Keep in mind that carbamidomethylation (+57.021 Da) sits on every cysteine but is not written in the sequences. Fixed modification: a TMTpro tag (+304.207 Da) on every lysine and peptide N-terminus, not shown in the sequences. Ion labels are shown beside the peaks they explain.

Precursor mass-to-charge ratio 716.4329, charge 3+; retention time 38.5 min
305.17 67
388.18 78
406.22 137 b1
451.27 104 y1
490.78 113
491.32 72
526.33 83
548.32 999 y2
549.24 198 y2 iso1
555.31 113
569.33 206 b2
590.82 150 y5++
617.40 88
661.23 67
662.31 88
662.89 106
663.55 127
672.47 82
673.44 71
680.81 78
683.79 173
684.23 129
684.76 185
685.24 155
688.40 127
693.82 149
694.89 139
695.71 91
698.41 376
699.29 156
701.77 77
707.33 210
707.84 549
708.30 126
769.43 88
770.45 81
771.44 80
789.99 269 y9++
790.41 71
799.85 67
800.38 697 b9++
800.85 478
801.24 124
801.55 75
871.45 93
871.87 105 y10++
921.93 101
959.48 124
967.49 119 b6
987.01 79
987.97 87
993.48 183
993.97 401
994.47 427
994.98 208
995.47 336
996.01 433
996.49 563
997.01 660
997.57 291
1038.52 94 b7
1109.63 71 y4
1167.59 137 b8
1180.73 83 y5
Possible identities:
#1 TYPTTVAEKPK: 0.99
Formula: C80[13C]21H166N16[15N]6O27; Monoisotopic mass: 2146.2819 Da; Intensity explained: 27%; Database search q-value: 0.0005; Source protein: Tyrosine-protein phosphatase non-receptor type 22 (PTPN22, Q9Y2R2); Protein positions: 43-53; Precursor neutral mass: 2146.277 Da; Order not shown by the fragments: P3-V6

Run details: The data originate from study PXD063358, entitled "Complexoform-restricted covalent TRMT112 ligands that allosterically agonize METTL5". Species of origin: Homo sapiens. Sample details: strain: Ramos; material: cells; extract: streptavidin enrichment of probe-labelled proteins (protein-directed ABPP); method: TMT multiplex, MS3, Orbitrap; multiplexed conditions: DMSO or competitors FWG-1A, FWG-1B, FWG-2A, FWG-2B (50 µM, 3 h) followed by alkyne probes FWG-3A, FWG-3B, FWG-4A, FWG-4B (10 µM, 1 h); fraction: 09. Peptides were produced with trypsin as the protease. The experiment used CID for fragmentation. Fragment masses are of low resolution, good to about 0.5 m/z.